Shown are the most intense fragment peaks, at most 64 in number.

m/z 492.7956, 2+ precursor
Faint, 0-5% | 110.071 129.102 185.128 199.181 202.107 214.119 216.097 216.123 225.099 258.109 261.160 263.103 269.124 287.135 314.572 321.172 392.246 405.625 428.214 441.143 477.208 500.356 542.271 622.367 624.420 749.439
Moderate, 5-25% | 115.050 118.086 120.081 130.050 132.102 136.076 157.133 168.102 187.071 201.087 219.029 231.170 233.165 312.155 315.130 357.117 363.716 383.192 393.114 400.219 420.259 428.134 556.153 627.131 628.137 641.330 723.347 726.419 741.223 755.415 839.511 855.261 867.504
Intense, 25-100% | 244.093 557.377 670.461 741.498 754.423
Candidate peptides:
- GGEALGRLLV	0.99
Modifications: none
Theoretical neutral mass: 983.5764 Da
Explained intensity: 62%
Cleavages seen: 8 of 9
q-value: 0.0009
Observed mass: 983.577 Da
Order not fixed by the main ion series: none
Peak assignments: b2 (115.050); y1 (118.086); int. AL-CO (157.133); int. AL (185.128); int. GE (187.071); int. EA (201.087); a3 (216.097); y2 (231.170); b3 (244.093); int. GEA (258.109); a4 (287.135); b4 (315.130); b7²⁺ (321.172); a5 (400.219); b5 (428.214); y4 (500.356); y5 (557.377); b7 (641.330); y6 (670.461); y7 (741.498); b8 (754.423); a9 (839.511); b9 (867.504)

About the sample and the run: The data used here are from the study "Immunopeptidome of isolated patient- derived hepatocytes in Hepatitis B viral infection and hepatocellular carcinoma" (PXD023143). In terms of species, the sample is from Homo sapiens. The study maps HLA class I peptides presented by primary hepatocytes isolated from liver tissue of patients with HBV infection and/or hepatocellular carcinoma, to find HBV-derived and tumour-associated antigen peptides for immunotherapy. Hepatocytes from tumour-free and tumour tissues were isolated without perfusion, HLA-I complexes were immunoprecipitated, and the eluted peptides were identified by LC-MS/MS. Sample conditions: extract: HLA-I bound peptides (immunoprecipitation). The peptides under study were measured in the absence of a protease digestion step. Run on Orbitrap Fusion Lumos, fragmented with HCD.